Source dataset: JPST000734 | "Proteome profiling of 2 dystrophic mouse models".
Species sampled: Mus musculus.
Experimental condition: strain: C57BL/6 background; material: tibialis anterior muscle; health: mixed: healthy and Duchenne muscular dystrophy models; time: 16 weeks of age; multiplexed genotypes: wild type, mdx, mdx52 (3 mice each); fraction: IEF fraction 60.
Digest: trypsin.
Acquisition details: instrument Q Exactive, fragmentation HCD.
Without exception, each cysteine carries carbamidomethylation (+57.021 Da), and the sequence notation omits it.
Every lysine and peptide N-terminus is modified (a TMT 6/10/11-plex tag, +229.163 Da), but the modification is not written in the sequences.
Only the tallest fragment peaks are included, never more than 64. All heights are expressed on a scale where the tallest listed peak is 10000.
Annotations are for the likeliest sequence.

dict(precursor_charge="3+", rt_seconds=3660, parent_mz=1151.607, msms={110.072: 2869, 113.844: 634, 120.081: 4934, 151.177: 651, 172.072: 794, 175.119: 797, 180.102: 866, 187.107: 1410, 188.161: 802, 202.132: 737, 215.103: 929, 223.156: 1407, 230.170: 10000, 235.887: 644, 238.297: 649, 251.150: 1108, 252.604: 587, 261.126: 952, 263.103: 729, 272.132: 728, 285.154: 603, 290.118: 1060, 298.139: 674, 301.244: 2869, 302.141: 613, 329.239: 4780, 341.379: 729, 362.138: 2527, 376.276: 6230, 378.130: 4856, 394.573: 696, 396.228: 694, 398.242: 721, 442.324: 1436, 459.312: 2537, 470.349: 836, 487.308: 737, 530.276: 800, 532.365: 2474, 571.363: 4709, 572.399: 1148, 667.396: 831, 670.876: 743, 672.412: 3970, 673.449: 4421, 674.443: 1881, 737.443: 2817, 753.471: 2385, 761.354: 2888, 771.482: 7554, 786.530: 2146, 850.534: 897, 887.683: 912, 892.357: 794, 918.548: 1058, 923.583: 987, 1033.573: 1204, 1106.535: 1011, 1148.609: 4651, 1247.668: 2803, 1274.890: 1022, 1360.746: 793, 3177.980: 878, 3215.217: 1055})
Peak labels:
376.276 → y(1) +K
737.443 → y(4) +TLM(+15.99)
850.534 → y(5) +L
329.239 → b(1) +V
442.324 → b(2) +L
571.363 → b(3) +E
672.412 → b(4) +T
771.482 → b(5) +V
918.548 → b(6) +F
1033.573 → b(7) +D
1148.609 → b(8) +D
1247.668 → b(9) +V
1360.746 → b(10) +I
459.312 → y(2)-CH4SO
572.399 → y(3)-CH4SO
673.449 → y(4)-CH4SO
786.530 → y(5)-CH4SO
923.583 → y(6)-CH4SO
753.471 → b(5)-H2O
301.244 → a(1)
187.107 → int. DV-CO
215.103 → int. DV
223.156 → int. HL-CO
251.150 → int. HL
261.126 → int. IM(+15.99)
263.103 → int. FD
362.138 → int. M(+15.99)VD
378.130 → int. FDD
110.072 → immonium H
120.081 → immonium F
230.170 → intact tag
Best hit: VLETVFDDVIM(+15.99)VDVLDSGDSAHLTLM(+15.99)K (high, 99%)
Modified residues: oxidation on M11 and oxidation on M26
Elemental formula: C146[13C]8H252N32[15N]2O50S2
Monoisotopic mass: 3451.7872 Da
Intensity explained: 75%
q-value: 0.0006
From protein: Glycogenin-1 (Gyg1, Q9R062)
Protein's organism: Mus musculus
Order not fixed by the main ion series: M11-H22, T24-M26